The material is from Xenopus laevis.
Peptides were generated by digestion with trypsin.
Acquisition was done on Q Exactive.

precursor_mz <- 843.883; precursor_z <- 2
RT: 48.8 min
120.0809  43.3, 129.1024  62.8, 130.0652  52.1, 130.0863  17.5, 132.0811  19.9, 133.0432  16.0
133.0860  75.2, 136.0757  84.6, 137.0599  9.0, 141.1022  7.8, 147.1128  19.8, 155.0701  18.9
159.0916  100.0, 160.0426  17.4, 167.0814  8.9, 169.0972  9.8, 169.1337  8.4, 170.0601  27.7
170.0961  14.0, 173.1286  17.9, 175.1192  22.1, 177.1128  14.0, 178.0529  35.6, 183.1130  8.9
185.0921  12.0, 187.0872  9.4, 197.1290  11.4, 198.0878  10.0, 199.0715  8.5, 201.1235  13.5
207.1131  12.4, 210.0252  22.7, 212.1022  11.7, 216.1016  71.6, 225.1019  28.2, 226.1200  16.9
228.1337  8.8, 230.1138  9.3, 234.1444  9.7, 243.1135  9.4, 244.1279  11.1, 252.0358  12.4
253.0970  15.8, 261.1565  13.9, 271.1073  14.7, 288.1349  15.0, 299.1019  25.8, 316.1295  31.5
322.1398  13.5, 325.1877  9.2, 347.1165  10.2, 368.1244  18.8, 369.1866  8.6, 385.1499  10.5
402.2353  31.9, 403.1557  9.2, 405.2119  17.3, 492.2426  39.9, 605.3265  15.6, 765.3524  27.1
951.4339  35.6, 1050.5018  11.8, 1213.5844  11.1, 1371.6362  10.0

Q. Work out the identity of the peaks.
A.
ion	m/z
y1 +K	147.1128
y2 +N	261.1565
y4 +GS	405.2119
y5 +S	492.2426
y6 +I	605.3265
y7 +C[+57.0215]	765.3524
y8 +W	951.4339
y9 +V	1050.5018
y10 +Y	1213.5844
y12 +SA	1371.6362
b2 +WE	316.1295
b3 +S	403.1557
y1-H2O	129.1024
y1-NH3	130.0863
y2-NH3	244.1279
b3-H2O	385.1499
a2	288.1349
int(SAY)	322.1398
imm. C(cam)	133.0432
imm. Y	136.0757
imm. W	159.0916

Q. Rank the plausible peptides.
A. WESAYVWC[+57.0215]ISGSNK
Confidence in the match: almost certain

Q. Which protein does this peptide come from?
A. Zygote arrest protein 2.S (zar2.S, C0SPG1), residues 217 to 230; it is shared, with other genes numbering 1.

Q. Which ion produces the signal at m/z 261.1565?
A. The annotation at m/z 261.1565 is y2, which stands for the last 2 residues (NK), charge 1+.